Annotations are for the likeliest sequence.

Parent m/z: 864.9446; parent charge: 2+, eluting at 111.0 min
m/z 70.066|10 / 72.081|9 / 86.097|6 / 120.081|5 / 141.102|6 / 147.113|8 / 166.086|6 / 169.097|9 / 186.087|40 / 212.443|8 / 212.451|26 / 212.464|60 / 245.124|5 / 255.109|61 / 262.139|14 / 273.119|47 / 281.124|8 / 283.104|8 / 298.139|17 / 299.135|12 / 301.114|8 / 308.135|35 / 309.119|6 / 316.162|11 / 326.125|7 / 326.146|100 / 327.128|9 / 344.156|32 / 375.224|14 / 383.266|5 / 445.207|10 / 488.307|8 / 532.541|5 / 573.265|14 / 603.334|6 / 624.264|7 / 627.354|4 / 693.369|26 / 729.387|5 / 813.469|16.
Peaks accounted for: y1 147.113, y2 262.139, y3 375.224, y4 488.307, y5 603.334, y7 813.469, y12 2+ 693.369, b2 186.087, b3 273.119, b4 344.156, b3-H2O 255.109, b4-H2O 326.146, b4-NH3 327.128, b7-NH3 624.264, a3 245.124, a4 316.162, int. AP-CO 141.102, int. AP 169.097, int. PAE 298.139, int. PAEF 445.207, int. PAEFQ 573.265, imm. P 70.066, imm. L/I 86.097, imm. F 120.081
Peptide: ANSAPAEFQPLDLLDK - 99%
Theoretical neutral mass: 1727.8730 Da | Matched intensity: 69% | From protein: 5-methyltetrahydropteroyltriglutamate--homocysteine S-methyltransferase (CNAG_01890, J9VXF1)

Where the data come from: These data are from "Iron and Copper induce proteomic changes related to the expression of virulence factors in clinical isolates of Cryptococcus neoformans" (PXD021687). Sample organism: Cryptococcus neoformans VNI. Sample details: strain: clinical isolate 2807 (VNI); material: cytoplasmic protein extract of yeast cells; medium: minimal medium. Peptides were produced with trypsin as the protease. Measurements were performed with Q Exactive HF as the instrument.